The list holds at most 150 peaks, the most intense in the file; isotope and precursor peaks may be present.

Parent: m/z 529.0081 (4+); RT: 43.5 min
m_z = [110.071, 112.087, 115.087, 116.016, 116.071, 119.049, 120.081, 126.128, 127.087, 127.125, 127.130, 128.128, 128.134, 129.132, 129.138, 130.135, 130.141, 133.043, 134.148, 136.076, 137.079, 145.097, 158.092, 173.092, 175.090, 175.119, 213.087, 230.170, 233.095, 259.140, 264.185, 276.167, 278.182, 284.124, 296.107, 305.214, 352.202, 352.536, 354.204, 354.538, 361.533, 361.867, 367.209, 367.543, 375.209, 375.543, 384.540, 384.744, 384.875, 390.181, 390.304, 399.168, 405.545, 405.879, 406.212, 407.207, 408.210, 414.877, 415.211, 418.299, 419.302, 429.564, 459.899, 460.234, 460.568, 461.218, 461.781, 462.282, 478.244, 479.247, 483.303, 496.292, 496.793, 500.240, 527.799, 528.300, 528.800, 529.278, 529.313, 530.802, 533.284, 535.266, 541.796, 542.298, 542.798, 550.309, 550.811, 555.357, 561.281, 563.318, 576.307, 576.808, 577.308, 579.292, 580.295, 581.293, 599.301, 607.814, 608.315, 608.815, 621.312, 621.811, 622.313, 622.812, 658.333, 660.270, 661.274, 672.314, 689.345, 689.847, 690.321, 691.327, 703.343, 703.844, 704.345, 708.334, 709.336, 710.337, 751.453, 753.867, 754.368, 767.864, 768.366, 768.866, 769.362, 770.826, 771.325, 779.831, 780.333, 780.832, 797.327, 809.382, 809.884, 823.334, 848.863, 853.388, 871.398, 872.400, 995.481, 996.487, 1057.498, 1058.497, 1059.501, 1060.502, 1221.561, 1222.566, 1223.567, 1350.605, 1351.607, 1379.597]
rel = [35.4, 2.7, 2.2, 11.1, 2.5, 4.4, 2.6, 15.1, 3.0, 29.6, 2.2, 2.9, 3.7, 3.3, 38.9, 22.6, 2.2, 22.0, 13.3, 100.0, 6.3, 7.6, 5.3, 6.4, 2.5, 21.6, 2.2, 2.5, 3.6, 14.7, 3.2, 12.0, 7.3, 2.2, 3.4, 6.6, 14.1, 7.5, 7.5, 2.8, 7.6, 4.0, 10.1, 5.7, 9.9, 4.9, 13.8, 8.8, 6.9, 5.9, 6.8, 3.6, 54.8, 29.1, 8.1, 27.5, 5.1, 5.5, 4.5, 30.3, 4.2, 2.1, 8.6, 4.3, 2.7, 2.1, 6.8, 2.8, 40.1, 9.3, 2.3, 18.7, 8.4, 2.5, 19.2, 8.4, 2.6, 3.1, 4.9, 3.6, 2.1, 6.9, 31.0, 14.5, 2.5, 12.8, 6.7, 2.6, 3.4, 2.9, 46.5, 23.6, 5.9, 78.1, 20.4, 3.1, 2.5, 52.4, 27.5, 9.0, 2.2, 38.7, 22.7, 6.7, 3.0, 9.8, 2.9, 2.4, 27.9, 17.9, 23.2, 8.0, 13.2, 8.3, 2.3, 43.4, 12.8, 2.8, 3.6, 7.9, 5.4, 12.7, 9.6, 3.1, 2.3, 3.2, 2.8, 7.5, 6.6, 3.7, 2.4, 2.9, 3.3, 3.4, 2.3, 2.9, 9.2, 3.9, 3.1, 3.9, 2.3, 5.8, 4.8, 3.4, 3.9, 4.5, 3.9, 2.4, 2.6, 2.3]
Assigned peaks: 175.12 y1 +R, 276.17 y2 +T, 407.21 y3 +M, 478.24 y4 +A, 579.29 y5 +T, 708.33 y6 +E, 871.40 y7 +Y, 779.83 y13^2, 418.30 b1 +(+304.21)-L, 555.36 b2 +H, 278.18 b2^2, 384.74 b4^2 +GR, 461.78 b6^2 +PG, 541.80 b7^2 +C(+57.02), 361.53 b7^3, 621.81 b8^2 +C(+57.02), 414.88 b8^3, 703.34 b9^2 +Y, 767.86 b10^2 +E, 158.09 y1-17, 259.14 y2-17, 390.18 y3-17, 460.23 y4-18, 461.22 y4-17, 561.28 y5-18, 690.32 y6-18, 853.39 y7-18, 770.83 y13-18^2, 751.45 b4-17, 533.28 b7-17^2, 809.38 b11-18^2, 390.30 a1, 145.10 int. TA-28, 173.09 int. TA, 233.10 int. MT, 110.07 imm(H), 112.09 imm(R-17), 133.04 imm(C(cam)), 136.08 imm(Y), 305.21 whole tag, 126.13 reporter, 127.13 reporter, 127.13 reporter, 128.13 reporter, 128.13 reporter, 129.13 reporter, 129.14 reporter, 130.14 reporter, 130.14 reporter, 134.15 reporter, 137.08 imm(Y) isotope, 361.87 b7^3 isotope, 408.21 y3 isotope, 415.21 b8^3 isotope, 419.30 b1 isotope, 462.28 b6^2 isotope, 479.25 y4 isotope, 542.30 b7^2 isotope, 542.80 b7^2 2nd isotope, 580.30 y5 isotope, 581.29 y5 2nd isotope, 622.31 b8^2 isotope, 622.81 b8^2 2nd isotope, 691.33 y6-18 isotope, 703.84 b9^2 isotope, 704.35 b9^2 2nd isotope, 709.34 y6 isotope, 710.34 y6 2nd isotope, 768.37 b10^2 isotope, 768.87 b10^2 2nd isotope, 769.36 b10^2 3rd isotope, 771.33 y13-18^2 isotope, 780.33 y13^2 isotope, 780.83 y13^2 2nd isotope, 809.88 b11-18^2 isotope, 872.40 y7 isotope
Best hit: (+304.21)-LHGRPGC(+57.02)C(+57.02)YETAMTR
Match confidence: near certain
Next best: nothing close
Mods: a TMTpro tag on the N-terminus, carbamidomethylation on C7 and carbamidomethylation on C8
Calculated monoisotopic mass: 2111.9988 Da
Intensity explained: 61%
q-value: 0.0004
Protein match: Peroxisomal carnitine O-octanoyltransferase (Crot, Q9DC50)
Residues: 431-445
Protein's organism: Mus musculus
Precursor neutral mass: 2112.003 Da

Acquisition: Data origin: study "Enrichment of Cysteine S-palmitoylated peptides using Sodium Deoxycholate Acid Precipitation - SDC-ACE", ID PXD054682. The study's record names Acyrthosiphon pisum and Mus musculus. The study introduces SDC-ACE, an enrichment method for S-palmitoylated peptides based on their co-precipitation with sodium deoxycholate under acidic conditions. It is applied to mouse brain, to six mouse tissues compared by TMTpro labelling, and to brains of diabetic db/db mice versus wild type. Recorded for this sample: material: tissue membrane protein fraction (pooled TMT mix of six tissues); tmt channels: kidney, heart, brain, liver, brown adipose tissue, white adipose tissue (2 replicates each), tissue mixture; extract: SDC-ACE enriched de-palmitoylated peptides; method: TMTpro labelling, high pH RP fractionation, Orbitrap Exploris 480, HCD; fraction: high pH fraction 04. enzyme=trypsin. These are HCD spectra.